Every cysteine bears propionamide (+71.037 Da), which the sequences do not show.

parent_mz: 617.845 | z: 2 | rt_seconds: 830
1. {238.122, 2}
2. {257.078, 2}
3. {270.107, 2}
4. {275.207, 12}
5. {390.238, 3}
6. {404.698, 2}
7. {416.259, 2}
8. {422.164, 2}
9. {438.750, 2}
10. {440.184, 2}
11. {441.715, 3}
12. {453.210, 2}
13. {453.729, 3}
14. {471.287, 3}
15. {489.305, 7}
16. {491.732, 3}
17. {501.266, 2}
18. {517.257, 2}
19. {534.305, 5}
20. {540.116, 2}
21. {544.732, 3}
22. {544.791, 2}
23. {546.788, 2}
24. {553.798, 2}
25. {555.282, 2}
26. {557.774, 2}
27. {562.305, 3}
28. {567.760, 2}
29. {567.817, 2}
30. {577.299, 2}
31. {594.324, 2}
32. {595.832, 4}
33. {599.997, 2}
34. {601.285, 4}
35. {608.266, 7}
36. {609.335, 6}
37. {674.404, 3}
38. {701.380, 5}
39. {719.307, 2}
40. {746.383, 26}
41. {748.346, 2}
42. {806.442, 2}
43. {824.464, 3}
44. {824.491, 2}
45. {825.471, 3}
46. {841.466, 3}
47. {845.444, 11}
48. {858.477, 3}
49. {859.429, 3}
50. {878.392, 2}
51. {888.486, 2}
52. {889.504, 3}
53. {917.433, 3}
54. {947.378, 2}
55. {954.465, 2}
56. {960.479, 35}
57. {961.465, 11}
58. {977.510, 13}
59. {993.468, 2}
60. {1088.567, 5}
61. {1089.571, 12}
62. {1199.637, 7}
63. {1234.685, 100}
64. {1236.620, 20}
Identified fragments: y2 +KK (275.207) | y3 +D (390.238) | y4 +V (489.305) | y6 +PD (701.380) | b4 (534.305) | b6 +PD (746.383) | b7 +V (845.444) | b8 +D (960.479) | b9 +K (1088.567) | b9++ (544.791) | y4-H2O (471.287) | p-NH3++ (609.335) | p (1234.685)
Peptide candidates:
#1 TYLRPDVDKK: confident, 99%
Modified residues: none | Molecular formula: C55H91N15O17 | Calculated mass: 1233.6717 Da | Bonds covered: 5 of 9 | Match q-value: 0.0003 | Stretches of unproven order: T1-R4, P5-D6

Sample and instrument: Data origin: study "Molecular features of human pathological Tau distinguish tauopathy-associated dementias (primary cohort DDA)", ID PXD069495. Sampled organism(s): Homo sapiens. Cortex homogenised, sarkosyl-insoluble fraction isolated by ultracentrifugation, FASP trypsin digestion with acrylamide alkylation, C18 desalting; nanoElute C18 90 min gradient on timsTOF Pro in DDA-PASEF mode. Sample details: material: cerebral cortex; clinical group: chronic traumatic encephalopathy; extract: sarkosyl-insoluble fraction. Digested with trypsin. Recorded on timsTOF Pro.